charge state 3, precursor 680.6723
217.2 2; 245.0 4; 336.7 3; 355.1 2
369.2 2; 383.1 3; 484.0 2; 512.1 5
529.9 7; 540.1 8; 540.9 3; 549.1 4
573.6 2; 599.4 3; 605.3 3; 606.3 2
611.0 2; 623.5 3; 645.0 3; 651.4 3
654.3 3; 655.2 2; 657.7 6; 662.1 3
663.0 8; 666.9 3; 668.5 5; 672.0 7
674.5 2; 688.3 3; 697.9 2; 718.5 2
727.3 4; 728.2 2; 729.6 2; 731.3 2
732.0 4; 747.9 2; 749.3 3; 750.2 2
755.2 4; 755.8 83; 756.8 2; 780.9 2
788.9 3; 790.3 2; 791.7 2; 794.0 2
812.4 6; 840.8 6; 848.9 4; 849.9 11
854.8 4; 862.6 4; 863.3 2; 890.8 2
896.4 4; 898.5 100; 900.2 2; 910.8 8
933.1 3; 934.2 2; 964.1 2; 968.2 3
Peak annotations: 245.0 b2; 512.1 b5-18; 657.7 y12^2+; 755.8 y14^2+; 812.4 y15^2+; 898.5 y17^2+
Call: DEN(+0.98)GLPVATHFSVPTEGLR, 85%; anything else, 15%
Modified residues: deamidation on N3
Chemical formula: C89H138N24O31
Mass error: -0.4 ppm
Explained intensity: 51%
Observed mass: 2038.995 Da

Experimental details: The peptides result from digestion with trypsin. The instrument in this experiment was Orbitrap Fusion Lumos; ions were fragmented by CID. Low-resolution MS/MS; allow 0.5 m/z on fragment masses.